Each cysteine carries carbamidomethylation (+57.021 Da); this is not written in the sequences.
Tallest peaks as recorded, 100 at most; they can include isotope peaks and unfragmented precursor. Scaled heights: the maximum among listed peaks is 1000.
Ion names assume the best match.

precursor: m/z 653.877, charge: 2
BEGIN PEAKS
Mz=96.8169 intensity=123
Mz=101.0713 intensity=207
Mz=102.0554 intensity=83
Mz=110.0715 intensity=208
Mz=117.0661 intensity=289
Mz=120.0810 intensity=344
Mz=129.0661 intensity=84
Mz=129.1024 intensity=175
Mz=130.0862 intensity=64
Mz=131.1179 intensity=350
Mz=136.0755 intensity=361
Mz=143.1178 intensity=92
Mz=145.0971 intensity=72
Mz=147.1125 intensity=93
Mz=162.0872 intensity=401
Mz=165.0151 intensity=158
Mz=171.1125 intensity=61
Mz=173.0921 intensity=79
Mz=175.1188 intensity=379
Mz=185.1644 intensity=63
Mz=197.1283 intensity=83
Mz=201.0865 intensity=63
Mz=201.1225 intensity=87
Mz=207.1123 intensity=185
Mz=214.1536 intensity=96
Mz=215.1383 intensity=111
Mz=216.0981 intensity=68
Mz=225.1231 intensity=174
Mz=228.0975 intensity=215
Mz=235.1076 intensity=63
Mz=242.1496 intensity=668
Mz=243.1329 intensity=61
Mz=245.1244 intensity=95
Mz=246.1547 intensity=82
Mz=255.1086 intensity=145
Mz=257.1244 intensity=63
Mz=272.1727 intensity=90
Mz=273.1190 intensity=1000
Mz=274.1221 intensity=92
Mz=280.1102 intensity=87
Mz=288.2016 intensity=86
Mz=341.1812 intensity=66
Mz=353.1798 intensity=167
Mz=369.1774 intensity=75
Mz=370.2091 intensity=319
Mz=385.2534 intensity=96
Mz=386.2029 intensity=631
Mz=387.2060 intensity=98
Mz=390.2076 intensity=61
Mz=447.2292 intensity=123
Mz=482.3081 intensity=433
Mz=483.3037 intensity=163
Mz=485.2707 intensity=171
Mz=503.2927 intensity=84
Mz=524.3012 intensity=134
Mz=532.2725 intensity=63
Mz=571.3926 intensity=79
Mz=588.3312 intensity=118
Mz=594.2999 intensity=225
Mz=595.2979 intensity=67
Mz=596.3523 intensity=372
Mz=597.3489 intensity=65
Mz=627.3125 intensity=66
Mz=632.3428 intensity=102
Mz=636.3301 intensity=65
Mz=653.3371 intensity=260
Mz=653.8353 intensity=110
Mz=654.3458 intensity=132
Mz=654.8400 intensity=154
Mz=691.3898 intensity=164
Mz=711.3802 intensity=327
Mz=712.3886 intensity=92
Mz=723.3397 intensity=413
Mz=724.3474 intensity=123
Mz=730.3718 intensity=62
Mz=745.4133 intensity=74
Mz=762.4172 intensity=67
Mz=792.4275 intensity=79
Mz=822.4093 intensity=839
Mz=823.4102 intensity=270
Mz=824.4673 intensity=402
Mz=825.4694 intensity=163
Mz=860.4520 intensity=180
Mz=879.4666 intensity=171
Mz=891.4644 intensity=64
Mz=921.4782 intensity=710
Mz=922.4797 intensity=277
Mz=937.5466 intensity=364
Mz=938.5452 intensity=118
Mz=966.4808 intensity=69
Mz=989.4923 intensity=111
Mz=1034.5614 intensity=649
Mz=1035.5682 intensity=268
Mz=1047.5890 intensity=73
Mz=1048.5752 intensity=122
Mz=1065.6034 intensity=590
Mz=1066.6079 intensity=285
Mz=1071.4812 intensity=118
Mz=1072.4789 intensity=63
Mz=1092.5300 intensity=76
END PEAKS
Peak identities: y1 +R = 175.1188, y2 +L = 288.2016, y3 +P = 385.2534, y4 +P = 482.3081, y5 +N = 596.3523, y6 +D = 711.3802, y7 +L = 824.4673, y8 +L = 937.5466, y9 +Q = 1065.6034, b2 +LQ = 242.1496, b3 +Q = 370.2091, y9-H2O = 1047.5890, y9-NH3 = 1048.5752, y9-H2O++ = 524.3012, y10-H2O++ = 588.3312, b2-NH3 = 225.1231, b3-NH3 = 353.1798, a2 = 214.1536, Imm-Q = 101.0713, y6 13C = 712.3886, y7 13C = 825.4694, y8 13C = 938.5452, y9 13C = 1066.6079
Top candidate: LQQLLDNPPLR
How sure: near certain
Not ruled out: none found
Modified residues: none | Calculated monoisotopic mass: 1305.7405 Da | Explained intensity: 30% | Bonds covered: 9 of 10 | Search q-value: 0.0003 | Order not shown by the fragments: L1-Q2

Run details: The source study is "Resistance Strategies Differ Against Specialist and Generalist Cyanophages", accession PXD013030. Experimental condition: organism: Synechococcus; treatment: uninfected. The protein sample was treated with trypsin for digestion. The mass spectrometer used was Q Exactive, with HCD as the fragmentation method.